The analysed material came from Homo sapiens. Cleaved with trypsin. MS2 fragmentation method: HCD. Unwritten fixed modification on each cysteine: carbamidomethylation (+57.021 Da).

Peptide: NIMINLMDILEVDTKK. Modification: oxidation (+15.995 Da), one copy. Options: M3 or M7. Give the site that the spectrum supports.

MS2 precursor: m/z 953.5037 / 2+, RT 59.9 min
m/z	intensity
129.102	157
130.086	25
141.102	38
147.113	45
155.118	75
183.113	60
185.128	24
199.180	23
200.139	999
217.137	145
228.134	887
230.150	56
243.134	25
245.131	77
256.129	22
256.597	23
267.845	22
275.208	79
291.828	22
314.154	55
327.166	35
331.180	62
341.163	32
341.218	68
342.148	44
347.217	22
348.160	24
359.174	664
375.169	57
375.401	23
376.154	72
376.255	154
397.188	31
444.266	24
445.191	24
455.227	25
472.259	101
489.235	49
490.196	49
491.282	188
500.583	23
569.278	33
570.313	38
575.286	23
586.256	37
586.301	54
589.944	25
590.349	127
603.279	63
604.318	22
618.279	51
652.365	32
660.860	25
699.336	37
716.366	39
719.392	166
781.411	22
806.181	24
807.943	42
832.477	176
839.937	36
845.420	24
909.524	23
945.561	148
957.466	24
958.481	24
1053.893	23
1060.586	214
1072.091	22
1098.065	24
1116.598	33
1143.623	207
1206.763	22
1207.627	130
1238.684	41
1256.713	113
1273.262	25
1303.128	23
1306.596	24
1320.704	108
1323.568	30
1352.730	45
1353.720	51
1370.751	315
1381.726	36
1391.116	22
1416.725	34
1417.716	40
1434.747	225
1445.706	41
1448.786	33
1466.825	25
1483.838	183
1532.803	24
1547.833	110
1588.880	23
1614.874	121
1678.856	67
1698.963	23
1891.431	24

Answer: M7 (NIMINLM(ox)DILEVDTKK). When tested against b3 at 359.174, y10 at 1207.627 and y12 at 1434.747, the placement at M7 holds and the placement at M3 does not.

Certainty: 99%
Ion assignments: 129.10 = y1-H2O; 130.09 = y1-NH3; 147.11 = y1; 200.14 = a2; 217.14 = internal IM-CO; 228.13 = b2; 230.15 = internal TK; 243.13 = internal LE; 245.13 = internal IM; 275.21 = y2; 331.18 = a3; 341.16 = b3-H2O; 341.22 = internal INL; 342.15 = b3-NH3; 359.17 = b3; 375.17 = internal NLM(ox); 376.15 = internal LM(ox)D; 376.26 = y3; 444.27 = a4; 445.19 = internal EVDT; 455.23 = b4-NH3; 472.26 = b4; 489.24 = internal LM(ox)DI; 490.20 = internal NLM(ox)D; 491.28 = y4; 569.28 = b5-NH3; 586.30 = b5; 590.35 = y5; 604.32 = y10 2+; 660.86 = y11 2+; 719.39 = y6; 807.94 = y14-CH4SO 2+; 832.48 = y7; 839.94 = y14 2+; 945.56 = y8; 1060.59 = y9; 1143.62 = y10-CH4SO; 1207.63 = y10; 1256.71 = y11-CH4SO; 1320.70 = y11; 1370.75 = y12-CH4SO; 1417.72 = y12-NH3; 1434.75 = y12; 1483.84 = y13-CH4SO; 1547.83 = y13; 1614.87 = y14-CH4SO